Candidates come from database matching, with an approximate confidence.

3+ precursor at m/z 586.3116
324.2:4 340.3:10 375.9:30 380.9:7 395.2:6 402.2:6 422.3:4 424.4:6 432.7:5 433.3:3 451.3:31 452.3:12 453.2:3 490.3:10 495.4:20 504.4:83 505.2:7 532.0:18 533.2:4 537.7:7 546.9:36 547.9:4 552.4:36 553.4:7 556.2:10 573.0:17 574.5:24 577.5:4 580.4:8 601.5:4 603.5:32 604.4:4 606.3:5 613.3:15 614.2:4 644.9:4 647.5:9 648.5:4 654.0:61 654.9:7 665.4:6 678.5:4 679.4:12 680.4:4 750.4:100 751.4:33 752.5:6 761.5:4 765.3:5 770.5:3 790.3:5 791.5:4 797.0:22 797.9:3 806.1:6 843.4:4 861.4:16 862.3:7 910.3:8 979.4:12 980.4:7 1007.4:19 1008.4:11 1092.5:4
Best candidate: [TMTpro]-VQFAPPEAGPGPSAQ (confident, 99%)
Elemental formula: C73[13C]7H122N18[15N]2O24 | Calculated mass: 1755.9116 Da | Intensity explained: 45% | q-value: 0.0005 | Protein match: Arrestin-C (ARR3, P36575) | Measured neutral mass: 1755.913 Da | Specificity: one end was not made by the enzyme | Stretches of unproven order: V1-F3, P6-A8, P10-G11, P12-S13
Peak annotations:
mz,ion
340.3,b3++
375.9,b4++
402.2,y4
504.4,a2
556.2,y6
573.0,b8++
613.3,y7
614.2,y7 13C
678.5,b11++
679.4,b3
680.4,b3 13C
750.4,b4
751.4,b4 13C
770.5,b13++
797.0,b14-H2O++
806.1,b14++
910.3,y10
1007.4,y11
1008.4,y11 13C

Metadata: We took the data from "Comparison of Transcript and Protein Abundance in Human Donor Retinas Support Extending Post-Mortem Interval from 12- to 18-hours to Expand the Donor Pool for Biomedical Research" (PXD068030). Source species: Homo sapiens. The sample: material: retina (macular punch inferior to fovea); mixed in multiplex: post-mortem interval 12 h and 18 h, 7 donors; fraction: high pH fraction 22% acetonitrile. Protein cleavage by trypsin. Fragmentation: CID; instrument: Orbitrap Eclipse. MS2 resolution: low (0.5 m/z tolerance).